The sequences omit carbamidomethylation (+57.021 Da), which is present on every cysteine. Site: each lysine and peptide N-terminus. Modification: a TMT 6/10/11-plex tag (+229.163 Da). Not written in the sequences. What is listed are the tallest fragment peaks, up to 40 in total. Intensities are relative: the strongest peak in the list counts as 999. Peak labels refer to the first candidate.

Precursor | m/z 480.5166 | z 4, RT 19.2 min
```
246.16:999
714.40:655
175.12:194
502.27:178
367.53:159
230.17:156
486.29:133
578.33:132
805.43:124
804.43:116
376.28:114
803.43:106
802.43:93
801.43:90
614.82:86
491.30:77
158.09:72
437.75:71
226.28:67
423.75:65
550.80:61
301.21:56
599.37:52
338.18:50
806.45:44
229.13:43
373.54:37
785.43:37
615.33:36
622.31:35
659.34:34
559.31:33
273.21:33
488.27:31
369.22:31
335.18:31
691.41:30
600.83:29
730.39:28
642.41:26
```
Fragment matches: [(230.17, "intact tag"), (246.16, "y2 2+"), (335.18, "b6 3+"), (367.53, "b7 3+"), (369.22, "b4 2+"), (376.28, "y1"), (437.75, "b5 2+"), (491.30, "y2"), (502.27, "b6 2+"), (550.80, "b7 2+"), (578.33, "y3"), (614.82, "b8 2+"), (691.41, "y4")]
Match: DRVHHEPQLSDK
Estimated probability: 0.99
Lower-ranked matches: nothing close
Modifications: only the fixed ones
Theoretical neutral mass: 1918.0427 Da
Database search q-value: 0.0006
Organism: Homo sapiens
Precursor neutral mass: 1918.037 Da
Order taken from the database: D1-H4

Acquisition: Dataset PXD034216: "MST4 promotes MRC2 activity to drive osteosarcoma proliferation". Taxon: Homo sapiens. Sample details: strain: SaOS-2; material: osteosarcoma cells; tmt mix: MST4 overexpression and empty vector control, three replicates each. The enzyme used for digestion was trypsin. Fragmentation: HCD; instrument: Orbitrap Fusion.